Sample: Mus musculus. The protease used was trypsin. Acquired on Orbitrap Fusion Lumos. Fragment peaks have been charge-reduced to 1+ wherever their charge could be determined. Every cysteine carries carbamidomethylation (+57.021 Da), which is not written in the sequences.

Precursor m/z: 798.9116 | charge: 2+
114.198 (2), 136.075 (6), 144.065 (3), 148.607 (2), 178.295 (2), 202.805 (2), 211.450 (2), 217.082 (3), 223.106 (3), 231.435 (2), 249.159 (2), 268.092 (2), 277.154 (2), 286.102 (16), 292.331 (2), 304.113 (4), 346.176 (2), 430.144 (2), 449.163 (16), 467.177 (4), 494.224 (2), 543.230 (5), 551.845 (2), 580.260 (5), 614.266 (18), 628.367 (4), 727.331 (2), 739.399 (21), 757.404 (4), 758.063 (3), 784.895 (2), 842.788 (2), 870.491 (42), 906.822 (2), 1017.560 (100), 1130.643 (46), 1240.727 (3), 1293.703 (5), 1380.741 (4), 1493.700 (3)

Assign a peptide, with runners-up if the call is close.
1. DTSYLFIT[+27.9949]GPEVVK 0.90

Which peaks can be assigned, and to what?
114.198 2 ?
136.075 6 imm(Y)
144.065 3 ?
148.607 2 ?
178.295 2 ?
202.805 2 ?
211.450 2 ?
217.082 3 b2
223.106 3 ?
231.435 2 ?
249.159 2 int(YL-CO)
268.092 2 ?
277.154 2 int(YL)
286.102 16 b3-H2O
292.331 2 ?
304.113 4 b3
346.176 2 ?
430.144 2 ?
449.163 16 b4-H2O
467.177 4 b4
494.224 2 ?
543.230 5 ?
551.845 2 ?
580.260 5 b5
614.266 18 ?
628.367 4 y6
727.331 2 b6
739.399 21 y7-H2O
757.404 4 y7
758.063 3 ?
784.895 2 ?
842.788 2 ?
870.491 42 y8
906.822 2 ?
1017.560 100 y9
1130.643 46 y10
1240.727 3 ?
1293.703 5 y11
1380.741 4 y12
1493.700 3 ?